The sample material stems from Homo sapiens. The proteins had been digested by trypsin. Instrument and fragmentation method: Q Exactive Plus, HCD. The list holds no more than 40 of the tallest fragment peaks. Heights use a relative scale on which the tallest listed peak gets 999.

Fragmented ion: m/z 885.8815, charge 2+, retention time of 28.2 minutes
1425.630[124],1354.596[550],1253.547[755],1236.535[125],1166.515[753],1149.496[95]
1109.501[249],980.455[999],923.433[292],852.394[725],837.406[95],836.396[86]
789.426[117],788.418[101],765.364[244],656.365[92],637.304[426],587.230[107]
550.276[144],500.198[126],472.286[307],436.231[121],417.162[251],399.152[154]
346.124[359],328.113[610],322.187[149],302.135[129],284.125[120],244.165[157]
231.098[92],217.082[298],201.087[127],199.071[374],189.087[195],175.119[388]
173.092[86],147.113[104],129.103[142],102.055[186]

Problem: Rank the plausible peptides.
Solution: DTEATSGEGASQSNNFR
Estimated probability: 99%

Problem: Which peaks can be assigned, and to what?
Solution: 102.055 is imm. E, 173.092 is int. AT, 175.119 is y1+, 189.087 is a2+, 199.071 is b2-H2O+, 201.087 is int. EA, 217.082 is b2+, 231.098 is int. TE, 284.125 is int. TEA-H2O, 302.135 is int. TEA, 322.187 is y2+, 328.113 is b3-H2O+, 346.124 is b3+, 399.152 is b4-H2O+, 417.162 is b4+, 436.231 is y3+, 500.198 is b5-H2O+, 550.276 is y4+, 587.230 is b6-H2O+, 637.304 is y5+, 765.364 is y6+, 852.394 is y7+, 923.433 is y8+, 980.455 is y9+, 1109.501 is y10+, 1149.496 is y11-NH3+, 1166.515 is y11+, 1253.547 is y12+, 1354.596 is y13+, 1425.630 is y14+